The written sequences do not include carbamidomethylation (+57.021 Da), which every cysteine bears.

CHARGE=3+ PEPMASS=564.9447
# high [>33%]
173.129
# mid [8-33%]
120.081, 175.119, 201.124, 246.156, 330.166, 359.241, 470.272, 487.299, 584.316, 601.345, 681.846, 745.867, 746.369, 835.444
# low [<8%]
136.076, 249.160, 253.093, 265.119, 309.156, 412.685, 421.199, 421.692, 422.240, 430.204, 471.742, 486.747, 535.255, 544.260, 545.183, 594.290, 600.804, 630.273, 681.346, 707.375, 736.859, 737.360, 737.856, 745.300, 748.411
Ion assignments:
175.119: y1 +R
246.156: y2 +A
359.241: y3 +I
487.299: y4 +Q
601.345: y5 +N
748.411: y6 +F
835.444: y7 +S
544.260: y9^2+ +D[+23.9581]L
600.804: y10^2+ +L
201.124: b2 +SL
330.166: b3 +E
745.300: b6 +YLD[+23.9581]
470.272: y4-NH3
584.316: y5-NH3
535.255: y9-H2O^2+
737.856: y12-H2O^2+
173.129: a2
545.183: int EYLD[+23.9581]
120.081: immonium F
136.076: immonium Y
Matches: {"SLEYLDLSFNQIAR with an aluminium ion in place of three protons (+23.958 Da) (unlocalised)": "good"}
From protein: Lumican (LUM, P51884)
Protein positions: 185-198

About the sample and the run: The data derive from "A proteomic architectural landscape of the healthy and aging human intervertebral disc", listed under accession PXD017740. The sample comes from Homo sapiens. Spatial proteomics of human lumbar intervertebral discs from a young and an aged cadaver, sampling 11 locations (outer and inner annulus fibrosus, nucleus pulposus and transition zone) across three disc levels to build a reference proteome and describe age-related changes. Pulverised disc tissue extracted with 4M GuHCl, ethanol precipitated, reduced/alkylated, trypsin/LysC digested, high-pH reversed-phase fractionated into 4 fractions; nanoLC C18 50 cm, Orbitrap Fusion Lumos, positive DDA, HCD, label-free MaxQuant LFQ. Sample details: material: intervertebral disc; extract: 4M guanidine hydrochloride extract, tryptic peptides; fraction: high pH reversed-phase fraction 2. Digest: trypsin. Fragment spectra were generated by HCD and measured on Orbitrap Fusion Lumos.